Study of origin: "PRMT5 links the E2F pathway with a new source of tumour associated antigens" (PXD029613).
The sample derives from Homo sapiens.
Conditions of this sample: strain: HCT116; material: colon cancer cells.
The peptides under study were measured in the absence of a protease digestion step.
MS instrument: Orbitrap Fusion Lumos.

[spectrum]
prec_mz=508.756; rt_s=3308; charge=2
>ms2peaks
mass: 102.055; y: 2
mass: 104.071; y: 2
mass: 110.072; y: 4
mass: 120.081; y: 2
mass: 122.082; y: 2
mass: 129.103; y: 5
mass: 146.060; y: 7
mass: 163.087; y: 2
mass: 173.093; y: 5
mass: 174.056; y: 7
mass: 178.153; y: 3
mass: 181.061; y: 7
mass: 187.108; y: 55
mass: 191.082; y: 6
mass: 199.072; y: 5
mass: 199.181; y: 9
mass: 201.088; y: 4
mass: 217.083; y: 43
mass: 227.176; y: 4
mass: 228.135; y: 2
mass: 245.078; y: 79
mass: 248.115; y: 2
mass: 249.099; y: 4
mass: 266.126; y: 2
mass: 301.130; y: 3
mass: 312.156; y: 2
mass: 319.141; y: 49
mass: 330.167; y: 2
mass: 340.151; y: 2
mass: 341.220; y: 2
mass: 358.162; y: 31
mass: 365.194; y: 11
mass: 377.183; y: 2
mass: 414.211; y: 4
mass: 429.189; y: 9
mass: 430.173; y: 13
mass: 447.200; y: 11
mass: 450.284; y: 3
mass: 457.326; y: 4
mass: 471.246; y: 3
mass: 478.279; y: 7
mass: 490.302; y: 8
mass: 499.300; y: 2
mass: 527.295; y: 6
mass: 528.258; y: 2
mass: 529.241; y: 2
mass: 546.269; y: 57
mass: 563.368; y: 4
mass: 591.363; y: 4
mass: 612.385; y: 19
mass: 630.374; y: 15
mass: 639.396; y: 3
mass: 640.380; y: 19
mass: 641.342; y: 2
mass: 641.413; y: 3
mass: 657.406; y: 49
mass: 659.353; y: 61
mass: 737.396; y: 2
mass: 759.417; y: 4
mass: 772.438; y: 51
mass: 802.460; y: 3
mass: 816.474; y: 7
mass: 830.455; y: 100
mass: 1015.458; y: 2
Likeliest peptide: DELIVQHY - 99%
PTMs: none
Elemental formula: C46H69N11O15
Share of listed intensity explained: 54%
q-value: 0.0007
Source protein: Exocyst complex component 4 (EXOC4, Q96A65)
Protein's organism: Homo sapiens
Observed mass: 1015.497 Da
Assigned peaks:
| m/z | ion |
|---|---|
| 102.06 | immonium E |
| 110.07 | immonium H |
| 199.18 | int(LI-28) |
| 217.08 | a2 |
| 227.18 | int(LI) |
| 228.14 | int(VQ) |
| 245.08 | b2 |
| 266.13 | int(QH) |
| 301.13 | y2-18 |
| 319.14 | y2 |
| 330.17 | a3 |
| 340.15 | b3-18 |
| 341.22 | int(IVQ) |
| 358.16 | b3 |
| 365.19 | int(VQH) |
| 429.19 | y3-18 |
| 430.17 | y3-17 |
| 447.20 | y3 |
| 471.25 | b4 |
| 478.28 | int(IVQH) |
| 528.26 | y4-18 |
| 529.24 | y4-17 |
| 546.27 | y4 |
| 659.35 | y5 |
| 772.44 | y6 |